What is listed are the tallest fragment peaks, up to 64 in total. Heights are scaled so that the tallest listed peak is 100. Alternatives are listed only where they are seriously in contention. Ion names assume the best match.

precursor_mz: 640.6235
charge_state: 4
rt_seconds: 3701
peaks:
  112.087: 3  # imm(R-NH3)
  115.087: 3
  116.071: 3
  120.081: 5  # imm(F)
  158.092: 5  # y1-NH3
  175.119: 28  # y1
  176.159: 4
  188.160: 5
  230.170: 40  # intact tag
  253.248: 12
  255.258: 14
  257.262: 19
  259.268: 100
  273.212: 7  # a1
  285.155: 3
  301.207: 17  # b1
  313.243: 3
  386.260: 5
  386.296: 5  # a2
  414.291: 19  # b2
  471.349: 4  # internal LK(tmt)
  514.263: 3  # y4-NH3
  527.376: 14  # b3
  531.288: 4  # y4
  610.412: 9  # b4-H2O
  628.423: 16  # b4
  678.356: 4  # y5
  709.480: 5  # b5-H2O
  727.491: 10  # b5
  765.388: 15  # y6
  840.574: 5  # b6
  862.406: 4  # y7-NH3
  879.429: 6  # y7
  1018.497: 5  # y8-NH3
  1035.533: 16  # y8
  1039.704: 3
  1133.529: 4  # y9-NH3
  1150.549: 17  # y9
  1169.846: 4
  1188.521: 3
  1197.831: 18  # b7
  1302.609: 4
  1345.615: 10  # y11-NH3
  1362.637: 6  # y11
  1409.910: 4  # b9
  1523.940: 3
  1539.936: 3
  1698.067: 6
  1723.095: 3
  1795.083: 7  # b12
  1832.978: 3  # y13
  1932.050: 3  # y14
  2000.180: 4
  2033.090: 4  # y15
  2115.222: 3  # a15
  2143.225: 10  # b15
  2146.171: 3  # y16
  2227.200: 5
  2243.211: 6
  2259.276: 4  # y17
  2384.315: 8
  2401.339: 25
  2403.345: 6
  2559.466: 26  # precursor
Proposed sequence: (tmt)-AILTVLK(tmt)PDDRNSFNLER (prob. 0.99)
Modifications: a TMT 6/10/11-plex tag on the N-terminus and a TMT 6/10/11-plex tag on K7 | Molecular formula: C108[13C]8H193N29[15N]2O33 | Calculated mass: 2558.4586 Da | Error: +2.5 ppm | Explained intensity: 60% | Backbone bonds with an ion: 15 of 17 | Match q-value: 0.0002 | Neutral mass: 2558.465 Da

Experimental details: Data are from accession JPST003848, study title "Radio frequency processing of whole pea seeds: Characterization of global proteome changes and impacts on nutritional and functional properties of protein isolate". Taxon: Lathyrus oleraceus subsp. oleraceus. Sample details: material: seed protein isolate. Protein digestion was performed with trypsin. MS instrument: Q Exactive.